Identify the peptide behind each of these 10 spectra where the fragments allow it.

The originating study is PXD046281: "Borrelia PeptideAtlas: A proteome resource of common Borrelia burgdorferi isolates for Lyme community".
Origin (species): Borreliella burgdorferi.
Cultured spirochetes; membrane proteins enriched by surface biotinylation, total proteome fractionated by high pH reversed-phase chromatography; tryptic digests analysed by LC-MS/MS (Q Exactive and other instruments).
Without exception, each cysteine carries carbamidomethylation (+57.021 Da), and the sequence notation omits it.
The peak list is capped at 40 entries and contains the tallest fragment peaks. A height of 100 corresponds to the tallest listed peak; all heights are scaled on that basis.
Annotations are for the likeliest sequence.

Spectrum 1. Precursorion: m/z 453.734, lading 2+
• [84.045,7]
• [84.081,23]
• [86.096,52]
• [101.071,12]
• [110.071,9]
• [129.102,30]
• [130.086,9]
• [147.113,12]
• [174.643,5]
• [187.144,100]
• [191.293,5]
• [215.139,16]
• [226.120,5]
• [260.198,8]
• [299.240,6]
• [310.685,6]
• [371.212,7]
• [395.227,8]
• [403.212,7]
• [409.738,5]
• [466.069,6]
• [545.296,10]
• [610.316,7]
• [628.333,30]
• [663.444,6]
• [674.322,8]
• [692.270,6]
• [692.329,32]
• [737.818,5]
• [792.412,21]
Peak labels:
147.113 y1
260.198 y2
692.329 y5
215.139 b2
129.102 y1-H2O
130.086 y1-NH3
674.322 y5-H2O
187.144 a2
84.081 imm. K-NH3
86.096 imm. L/I
Plausible peptides:
  LTW(+15.99)DN(+0.98)LK (confidence 99%)
Molecular formula: C41H63N9O14
Order not shown by the fragments: L1-T2, W3-N5

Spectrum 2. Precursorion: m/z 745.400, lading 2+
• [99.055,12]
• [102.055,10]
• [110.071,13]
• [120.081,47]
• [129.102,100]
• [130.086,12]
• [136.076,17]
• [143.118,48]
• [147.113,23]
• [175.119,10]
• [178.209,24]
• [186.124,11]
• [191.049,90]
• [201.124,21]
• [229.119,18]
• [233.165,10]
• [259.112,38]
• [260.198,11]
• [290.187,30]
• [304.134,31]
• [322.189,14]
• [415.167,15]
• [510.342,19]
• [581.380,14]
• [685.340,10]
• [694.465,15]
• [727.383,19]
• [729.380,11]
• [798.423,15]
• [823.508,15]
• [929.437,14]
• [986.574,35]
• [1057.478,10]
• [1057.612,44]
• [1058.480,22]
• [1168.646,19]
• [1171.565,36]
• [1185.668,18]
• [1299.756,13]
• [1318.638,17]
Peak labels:
147.113 y1
260.198 y2
510.342 y4
581.380 y5
694.465 y6
823.508 y7
986.574 y8
1057.612 y9
1185.668 y10
129.102 y1-H2O
130.086 y1-NH3
1168.646 y10-NH3
322.189 int(IAH)
102.055 imm. E
110.071 imm. H
136.076 imm. Y
Plausible peptides:
  (+42.01)-M(+15.99)IQAYEIAHLIK selected as M+2 (confidence 90%)
Molecular formula: C68H110N16O19S
Order not shown by the fragments: M1-I2, H9-L10

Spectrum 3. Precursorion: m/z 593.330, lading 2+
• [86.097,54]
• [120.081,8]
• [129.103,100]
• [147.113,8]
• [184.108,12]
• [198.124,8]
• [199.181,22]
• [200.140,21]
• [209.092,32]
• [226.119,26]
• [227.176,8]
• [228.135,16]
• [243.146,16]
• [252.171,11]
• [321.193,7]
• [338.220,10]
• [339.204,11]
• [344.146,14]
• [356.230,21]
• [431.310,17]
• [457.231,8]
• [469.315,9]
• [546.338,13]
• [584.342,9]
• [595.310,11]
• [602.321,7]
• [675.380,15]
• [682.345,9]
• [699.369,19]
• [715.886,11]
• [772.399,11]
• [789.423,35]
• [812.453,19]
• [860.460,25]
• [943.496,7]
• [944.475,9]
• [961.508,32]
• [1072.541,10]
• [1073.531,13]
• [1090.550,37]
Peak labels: no ion series assigned
Plausible peptides: not identified

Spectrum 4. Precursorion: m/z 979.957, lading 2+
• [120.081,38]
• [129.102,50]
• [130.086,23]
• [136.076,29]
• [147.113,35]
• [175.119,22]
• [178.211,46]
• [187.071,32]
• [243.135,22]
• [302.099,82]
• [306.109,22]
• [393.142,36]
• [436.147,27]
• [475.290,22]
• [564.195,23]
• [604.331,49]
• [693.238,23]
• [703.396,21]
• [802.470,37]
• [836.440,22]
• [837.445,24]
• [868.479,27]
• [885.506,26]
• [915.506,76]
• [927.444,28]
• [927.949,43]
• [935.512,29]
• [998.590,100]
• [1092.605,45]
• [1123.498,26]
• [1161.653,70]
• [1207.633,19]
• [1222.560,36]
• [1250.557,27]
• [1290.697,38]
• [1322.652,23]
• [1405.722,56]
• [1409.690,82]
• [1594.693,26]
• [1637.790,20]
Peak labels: no ion series assigned
Plausible peptides: no reliable match

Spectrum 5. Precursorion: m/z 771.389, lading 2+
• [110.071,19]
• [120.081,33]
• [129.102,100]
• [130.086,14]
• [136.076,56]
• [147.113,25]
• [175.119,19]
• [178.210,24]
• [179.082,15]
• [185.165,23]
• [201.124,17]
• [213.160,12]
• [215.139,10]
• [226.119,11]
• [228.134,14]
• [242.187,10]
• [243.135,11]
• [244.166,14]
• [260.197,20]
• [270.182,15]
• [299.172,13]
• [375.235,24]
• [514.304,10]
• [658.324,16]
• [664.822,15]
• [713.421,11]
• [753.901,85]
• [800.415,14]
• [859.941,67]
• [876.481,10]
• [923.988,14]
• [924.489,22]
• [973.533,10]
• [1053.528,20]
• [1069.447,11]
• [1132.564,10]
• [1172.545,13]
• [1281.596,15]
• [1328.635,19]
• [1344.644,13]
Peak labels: no ion series assigned
Plausible peptides: no peptide assigned

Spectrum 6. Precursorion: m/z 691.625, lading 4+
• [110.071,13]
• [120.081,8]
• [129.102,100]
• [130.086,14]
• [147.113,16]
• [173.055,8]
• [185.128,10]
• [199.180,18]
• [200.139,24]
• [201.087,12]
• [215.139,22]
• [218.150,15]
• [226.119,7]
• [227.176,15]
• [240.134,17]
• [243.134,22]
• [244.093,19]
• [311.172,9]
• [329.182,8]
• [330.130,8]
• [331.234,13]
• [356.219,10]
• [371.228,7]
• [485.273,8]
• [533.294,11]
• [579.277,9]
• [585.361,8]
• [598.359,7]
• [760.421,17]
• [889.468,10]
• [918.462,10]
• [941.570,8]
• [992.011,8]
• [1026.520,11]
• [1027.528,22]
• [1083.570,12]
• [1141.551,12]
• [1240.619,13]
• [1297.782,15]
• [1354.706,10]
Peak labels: no ion series assigned
Plausible peptides: unknown

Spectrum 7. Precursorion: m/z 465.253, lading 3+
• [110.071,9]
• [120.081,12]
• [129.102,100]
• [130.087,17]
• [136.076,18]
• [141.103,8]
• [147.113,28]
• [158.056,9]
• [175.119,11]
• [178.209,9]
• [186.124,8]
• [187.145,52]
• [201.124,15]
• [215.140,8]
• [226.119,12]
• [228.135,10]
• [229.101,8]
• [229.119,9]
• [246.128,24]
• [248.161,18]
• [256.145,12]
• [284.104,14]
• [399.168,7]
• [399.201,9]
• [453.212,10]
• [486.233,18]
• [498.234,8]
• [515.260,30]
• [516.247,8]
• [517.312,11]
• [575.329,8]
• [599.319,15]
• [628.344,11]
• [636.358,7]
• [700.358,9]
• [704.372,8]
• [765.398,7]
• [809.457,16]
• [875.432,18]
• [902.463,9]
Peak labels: no ion series assigned
Plausible peptides: unknown

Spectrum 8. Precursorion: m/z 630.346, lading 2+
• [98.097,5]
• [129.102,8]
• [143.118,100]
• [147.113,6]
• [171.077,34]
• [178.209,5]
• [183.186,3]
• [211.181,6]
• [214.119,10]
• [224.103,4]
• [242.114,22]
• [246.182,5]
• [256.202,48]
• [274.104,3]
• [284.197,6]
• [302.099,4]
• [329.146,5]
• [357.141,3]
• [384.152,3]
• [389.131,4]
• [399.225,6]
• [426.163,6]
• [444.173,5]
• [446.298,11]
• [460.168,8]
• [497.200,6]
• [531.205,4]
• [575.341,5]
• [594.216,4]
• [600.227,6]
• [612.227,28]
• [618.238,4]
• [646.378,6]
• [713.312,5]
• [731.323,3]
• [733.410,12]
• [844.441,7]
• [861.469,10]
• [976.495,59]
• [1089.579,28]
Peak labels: no ion series assigned
Plausible peptides: no confident match

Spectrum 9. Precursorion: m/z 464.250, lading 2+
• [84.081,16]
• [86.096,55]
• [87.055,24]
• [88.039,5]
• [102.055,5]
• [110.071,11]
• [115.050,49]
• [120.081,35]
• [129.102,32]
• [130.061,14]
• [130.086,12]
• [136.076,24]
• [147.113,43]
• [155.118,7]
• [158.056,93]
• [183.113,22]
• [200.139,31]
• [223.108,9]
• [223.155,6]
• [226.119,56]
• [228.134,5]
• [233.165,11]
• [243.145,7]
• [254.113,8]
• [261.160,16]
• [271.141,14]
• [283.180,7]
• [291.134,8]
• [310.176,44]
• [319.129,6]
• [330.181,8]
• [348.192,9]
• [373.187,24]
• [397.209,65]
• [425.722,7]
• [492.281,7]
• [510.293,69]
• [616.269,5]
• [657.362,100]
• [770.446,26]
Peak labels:
147.113 y1
310.176 y2
397.209 y3
510.293 y4
657.362 y5
770.446 y6
129.102 y1-H2O
130.086 y1-NH3
492.281 y4-H2O
233.165 int(IF-CO)
261.160 int(IF)
330.181 int(FLS-H2O)
348.192 int(FLS)
84.081 imm. K-NH3
86.096 imm. L/I
87.055 imm. N
120.081 imm. F
136.076 imm. Y
Plausible peptides:
  (+42.01)-NIFLSYK selected as M+1 (confidence 50%)
  (+42.01)-N(+0.98)IFLSYK (confidence 40%)
The extra dalton could be deamidation or an isotope peak.

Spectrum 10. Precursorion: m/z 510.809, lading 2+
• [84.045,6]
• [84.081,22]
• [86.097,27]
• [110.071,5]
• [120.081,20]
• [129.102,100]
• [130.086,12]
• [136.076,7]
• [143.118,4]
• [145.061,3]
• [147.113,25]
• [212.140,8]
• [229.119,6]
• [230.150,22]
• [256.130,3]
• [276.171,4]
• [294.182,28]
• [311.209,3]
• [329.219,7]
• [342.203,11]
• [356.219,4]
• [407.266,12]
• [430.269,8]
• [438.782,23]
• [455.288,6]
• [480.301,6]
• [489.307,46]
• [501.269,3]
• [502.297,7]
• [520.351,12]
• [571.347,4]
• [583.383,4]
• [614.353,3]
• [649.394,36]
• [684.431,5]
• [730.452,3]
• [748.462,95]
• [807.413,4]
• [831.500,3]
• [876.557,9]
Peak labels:
147.113 y1
294.182 y2
407.266 y3
520.351 y4
649.394 y5
748.462 y6
876.557 y7
438.782 y7++
129.102 y1-H2O
130.086 y1-NH3
276.171 y2-H2O
730.452 y6-H2O
430.269 y7-NH3++
229.119 int(VE)
342.203 int(VEI)
356.219 int(EIL)
455.288 int(VEIL)
84.045 imm. E-H2O
84.081 imm. K-NH3
86.097 imm. L/I
120.081 imm. F
Plausible peptides:
  (+42.01)-TKVEILFK selected as M+1 (confidence 90%)
Molecular formula: C49H82N10O13
Order not shown by the fragments: none